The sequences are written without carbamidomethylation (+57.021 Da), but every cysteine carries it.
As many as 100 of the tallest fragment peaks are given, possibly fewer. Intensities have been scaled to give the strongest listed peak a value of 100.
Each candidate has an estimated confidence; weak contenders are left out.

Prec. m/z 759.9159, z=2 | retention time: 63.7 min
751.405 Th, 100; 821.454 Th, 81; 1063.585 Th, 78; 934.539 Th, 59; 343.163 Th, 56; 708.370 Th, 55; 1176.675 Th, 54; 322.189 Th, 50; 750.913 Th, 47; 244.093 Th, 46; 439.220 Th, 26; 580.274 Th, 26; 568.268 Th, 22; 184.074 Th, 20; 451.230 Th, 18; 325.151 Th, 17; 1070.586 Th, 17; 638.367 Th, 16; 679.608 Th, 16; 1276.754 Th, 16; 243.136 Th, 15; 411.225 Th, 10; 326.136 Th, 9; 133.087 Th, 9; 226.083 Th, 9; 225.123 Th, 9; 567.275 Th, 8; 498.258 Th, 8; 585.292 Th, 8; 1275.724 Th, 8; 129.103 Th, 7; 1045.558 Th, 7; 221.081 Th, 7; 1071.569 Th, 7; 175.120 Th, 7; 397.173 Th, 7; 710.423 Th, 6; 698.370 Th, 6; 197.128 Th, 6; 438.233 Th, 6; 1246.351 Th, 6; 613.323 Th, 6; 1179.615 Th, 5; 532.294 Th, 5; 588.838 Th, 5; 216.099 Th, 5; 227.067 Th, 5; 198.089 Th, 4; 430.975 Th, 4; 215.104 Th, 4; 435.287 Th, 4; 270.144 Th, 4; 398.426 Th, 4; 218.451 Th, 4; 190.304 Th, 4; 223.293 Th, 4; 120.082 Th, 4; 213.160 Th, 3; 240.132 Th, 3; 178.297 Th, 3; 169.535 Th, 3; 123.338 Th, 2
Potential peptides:
- QDVLEILKEEFR	firm
Formula: C68H111N17O22 | Share of listed intensity explained: 83% | Bonds covered: 10 of 11 | From protein: 2-Hydroxyacid oxidase 1 (HAO1, Q9UJM8) | Precursor neutral mass: 1517.817 Da
Peak assignments: y1 (175.120); y2 (322.189); y3 (451.230); y4 (580.274); y5 (708.370); y6 (821.454); y6++ (411.225); y7 (934.539); y8 (1063.585); y8++ (532.294); y9 (1176.675); y9++ (588.838); y10 (1275.724); y10++ (638.367); b2 (244.093); b3 (343.163); b5 (585.292); b6 (698.370); y8-H2O (1045.558); b2-H2O (226.083); b2-NH3 (227.067); b3-H2O (325.151); b3-NH3 (326.136); b4-H2O (438.233); b4-NH3 (439.220); b5-H2O (567.275); b5-NH3 (568.268); b10-H2O (1179.615); a2 (216.099); prec-H2O++ (750.913); prec-NH3++ (751.405); int(VL) (213.160); int(DV) (215.104); int(LE-H2O) (225.123); int(LE) (243.136); immonium F (120.082)

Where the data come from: The biological material was derived from Homo sapiens. Fragmentation technique: HCD.